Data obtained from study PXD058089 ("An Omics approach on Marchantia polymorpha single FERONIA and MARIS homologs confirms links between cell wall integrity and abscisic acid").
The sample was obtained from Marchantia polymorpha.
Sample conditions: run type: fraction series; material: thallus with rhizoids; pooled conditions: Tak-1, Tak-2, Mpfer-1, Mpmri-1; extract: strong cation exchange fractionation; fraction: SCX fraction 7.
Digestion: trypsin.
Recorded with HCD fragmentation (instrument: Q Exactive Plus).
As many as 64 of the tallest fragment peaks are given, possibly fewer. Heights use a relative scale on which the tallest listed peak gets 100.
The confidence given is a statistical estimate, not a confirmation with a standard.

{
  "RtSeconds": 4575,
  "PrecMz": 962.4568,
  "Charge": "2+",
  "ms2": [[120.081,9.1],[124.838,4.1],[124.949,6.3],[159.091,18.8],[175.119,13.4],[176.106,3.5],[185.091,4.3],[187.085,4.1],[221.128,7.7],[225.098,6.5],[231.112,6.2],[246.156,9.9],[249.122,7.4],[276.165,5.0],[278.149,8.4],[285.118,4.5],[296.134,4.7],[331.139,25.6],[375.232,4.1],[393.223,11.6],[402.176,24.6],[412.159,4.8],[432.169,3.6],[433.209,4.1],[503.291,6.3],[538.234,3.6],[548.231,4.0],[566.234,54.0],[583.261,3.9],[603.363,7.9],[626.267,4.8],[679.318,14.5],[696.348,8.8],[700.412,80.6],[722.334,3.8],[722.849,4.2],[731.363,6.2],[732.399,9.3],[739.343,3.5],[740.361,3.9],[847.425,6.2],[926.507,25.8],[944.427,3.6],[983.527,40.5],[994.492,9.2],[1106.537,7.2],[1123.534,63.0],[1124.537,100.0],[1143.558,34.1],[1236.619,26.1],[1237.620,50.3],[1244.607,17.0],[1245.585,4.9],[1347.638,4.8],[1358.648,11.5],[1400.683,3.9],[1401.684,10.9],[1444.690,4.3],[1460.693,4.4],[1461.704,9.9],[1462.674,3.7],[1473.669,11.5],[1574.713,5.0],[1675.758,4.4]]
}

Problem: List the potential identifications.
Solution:
1. FTTTDNTC(+57.02)GPEPPLFAR, probability 90%

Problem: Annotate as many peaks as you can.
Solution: 120.081 imm. F | 175.119 y1 | 221.128 a2 | 231.112 b2-H2O | 246.156 y2 | 249.122 b2 | 393.223 y3 | 432.169 internal TTDN | 433.209 b4-H2O | 548.231 b5-H2O | 603.363 y5 | 700.412 y6 | 926.507 y8 | 983.527 y9 | 1143.558 y10 | 1244.607 y11 | 1358.648 y12 | 1473.669 y13 | 1574.713 y14 | 1675.758 y15

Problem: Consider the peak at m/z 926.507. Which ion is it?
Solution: m/z 926.507 = y8; the last 8 residues (PEPPLFAR), charge 1+.

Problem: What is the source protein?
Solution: VDE lipocalin domain-containing protein (AXG93_2024s1050, A0A176VKS1), residues 408 to 424.